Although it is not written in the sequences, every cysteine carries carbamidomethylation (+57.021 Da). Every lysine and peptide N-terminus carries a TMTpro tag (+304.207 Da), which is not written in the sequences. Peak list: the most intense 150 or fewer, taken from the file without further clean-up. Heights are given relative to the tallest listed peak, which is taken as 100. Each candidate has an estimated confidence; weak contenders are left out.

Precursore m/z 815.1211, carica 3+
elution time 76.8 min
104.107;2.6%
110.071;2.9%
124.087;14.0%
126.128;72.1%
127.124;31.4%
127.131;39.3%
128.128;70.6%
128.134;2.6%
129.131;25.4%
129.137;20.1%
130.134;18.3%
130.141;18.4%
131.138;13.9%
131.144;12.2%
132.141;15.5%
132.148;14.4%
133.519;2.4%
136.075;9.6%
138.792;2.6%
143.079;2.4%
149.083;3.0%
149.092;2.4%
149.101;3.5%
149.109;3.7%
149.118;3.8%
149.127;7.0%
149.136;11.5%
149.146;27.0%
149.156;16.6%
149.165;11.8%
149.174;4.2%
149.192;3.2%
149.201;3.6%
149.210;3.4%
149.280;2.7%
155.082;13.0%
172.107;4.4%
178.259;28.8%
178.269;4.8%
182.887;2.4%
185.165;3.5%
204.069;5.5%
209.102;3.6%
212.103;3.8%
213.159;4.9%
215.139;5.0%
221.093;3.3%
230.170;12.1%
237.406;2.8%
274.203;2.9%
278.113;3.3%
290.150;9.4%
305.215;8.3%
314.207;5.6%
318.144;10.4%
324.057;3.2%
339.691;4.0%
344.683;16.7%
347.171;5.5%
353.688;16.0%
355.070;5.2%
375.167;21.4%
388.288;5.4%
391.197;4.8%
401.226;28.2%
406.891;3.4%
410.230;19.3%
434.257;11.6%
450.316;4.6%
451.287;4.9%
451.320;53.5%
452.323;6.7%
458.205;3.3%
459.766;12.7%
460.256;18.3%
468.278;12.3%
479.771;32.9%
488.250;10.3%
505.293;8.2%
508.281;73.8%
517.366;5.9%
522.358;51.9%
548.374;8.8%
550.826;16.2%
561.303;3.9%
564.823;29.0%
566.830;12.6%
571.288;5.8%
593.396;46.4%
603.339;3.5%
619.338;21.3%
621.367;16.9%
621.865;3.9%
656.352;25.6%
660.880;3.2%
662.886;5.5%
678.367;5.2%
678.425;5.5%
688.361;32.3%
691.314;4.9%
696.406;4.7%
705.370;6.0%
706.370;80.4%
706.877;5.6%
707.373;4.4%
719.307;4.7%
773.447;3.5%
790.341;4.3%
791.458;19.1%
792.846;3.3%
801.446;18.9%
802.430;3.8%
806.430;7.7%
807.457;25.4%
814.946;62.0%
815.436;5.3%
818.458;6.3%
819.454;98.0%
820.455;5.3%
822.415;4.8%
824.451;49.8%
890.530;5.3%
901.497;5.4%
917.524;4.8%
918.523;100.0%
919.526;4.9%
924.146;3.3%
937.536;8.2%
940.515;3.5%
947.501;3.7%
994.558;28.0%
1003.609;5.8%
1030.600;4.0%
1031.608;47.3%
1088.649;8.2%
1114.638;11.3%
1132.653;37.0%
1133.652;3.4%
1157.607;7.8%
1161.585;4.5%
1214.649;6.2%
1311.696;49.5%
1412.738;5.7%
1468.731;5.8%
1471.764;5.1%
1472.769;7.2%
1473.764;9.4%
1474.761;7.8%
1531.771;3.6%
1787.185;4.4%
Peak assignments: 522.358 -> y2 +KA, 593.396 -> y3 +A, 824.451 -> y5 +CA, 937.536 -> y6 +L, 994.558 -> y7 +G, 1214.649 -> y9 +GY, 1311.696 -> y10 +P, 656.352 -> y10²⁺, 1412.738 -> y11 +T, 434.257 -> b1 +E, 505.293 -> b2 +A, 619.338 -> b3 +N, 706.370 -> b4 +S, 819.454 -> b5 +I, 918.523 -> b6 +V, 1031.608 -> b7 +I, 1132.653 -> b8 +T, 688.361 -> b4-H2O, 801.446 -> b5-H2O, 802.430 -> b5-NH3, 901.497 -> b6-NH3, 1114.638 -> b8-H2O, 791.458 -> a5, 890.530 -> a6, 1003.609 -> a7, 155.082 -> internal PG, 185.165 -> internal IV-CO, 213.159 -> internal IV, 215.139 -> internal IT, 221.093 -> internal GY, 278.113 -> internal GYG, 314.207 -> internal VIT, 318.144 -> internal PGY, 375.167 -> internal PGYG, 391.197 -> internal GYGL, 488.250 -> internal PGYGL, 136.075 -> immonium Y, 305.215 -> tag ion, 126.128 -> reporter, 127.124 -> reporter, 127.131 -> reporter, 128.128 -> reporter, 128.134 -> reporter, 129.131 -> reporter, 129.137 -> reporter, 130.134 -> reporter, 130.141 -> reporter, 131.138 -> reporter, 131.144 -> reporter, 132.141 -> reporter, 132.148 -> reporter, 707.373 -> b4 13C, 820.455 -> b5 13C, 919.526 -> b6 13C, 1133.652 -> b8 13C
Peptide candidates:
* EANSIVITPGYGLCAAKA (prob. 0.99)
Chemical formula: C96[13C]14H181N23[15N]4O32S
Calculated monoisotopic mass: 2442.3438 Da
Matched intensity: 58%
Backbone bonds with an ion: 14 of 17
Taxon: Mus musculus
Measured neutral mass: 2442.341 Da
Specificity: one end was not made by the enzyme

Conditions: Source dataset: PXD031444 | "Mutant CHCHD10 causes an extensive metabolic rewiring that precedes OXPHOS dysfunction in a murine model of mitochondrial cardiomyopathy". The sample derives from Mus musculus. Experimental condition: material: heart. Proteins were subjected to digestion with trypsin. Fragmentation: HCD; instrument: Orbitrap Fusion Lumos.